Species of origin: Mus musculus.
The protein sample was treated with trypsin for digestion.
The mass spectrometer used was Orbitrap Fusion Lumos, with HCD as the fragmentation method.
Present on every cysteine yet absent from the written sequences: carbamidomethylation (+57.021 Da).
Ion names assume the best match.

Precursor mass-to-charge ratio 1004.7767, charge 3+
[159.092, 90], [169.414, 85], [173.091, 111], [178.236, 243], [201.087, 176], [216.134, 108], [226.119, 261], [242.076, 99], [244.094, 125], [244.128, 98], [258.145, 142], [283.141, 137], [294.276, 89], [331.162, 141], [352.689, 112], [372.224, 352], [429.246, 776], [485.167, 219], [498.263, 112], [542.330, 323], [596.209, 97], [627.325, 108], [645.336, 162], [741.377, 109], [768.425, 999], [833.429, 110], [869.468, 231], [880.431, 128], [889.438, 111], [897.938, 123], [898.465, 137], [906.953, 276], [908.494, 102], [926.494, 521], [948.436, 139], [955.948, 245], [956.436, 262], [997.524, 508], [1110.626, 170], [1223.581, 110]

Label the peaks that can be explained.
372.224 [y3 +PQK]; 429.246 [y4 +G]; 542.330 [y5 +L]; 768.425 [y7 +PE]; 869.468 [y8 +T]; 926.494 [y9 +G]; 997.524 [y10 +A]; 1110.626 [y11 +L]; 216.134 [b2 +SK]; 331.162 [b3 +D]; 645.336 [b5 +KW]; 948.436 [b8 +STD]; 258.145 [y2-NH3]; 627.325 [b5-H2O]; 226.119 [internal PQ]; 244.094 [internal DQ]; 244.128 [internal KD]; 283.141 [internal GPQ]; 159.092 [immonium W]

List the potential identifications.
SKDKWSTDQEDGS(ph)DQDLAGTPELGPQK
Match probability: 90%
Could also be: SKDKWS(ph)TDQEDGSDQDLAGTPELGPQK 5%
These differ only in where the modification sits.

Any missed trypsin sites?
2, on the C-terminal side of K2 and K4.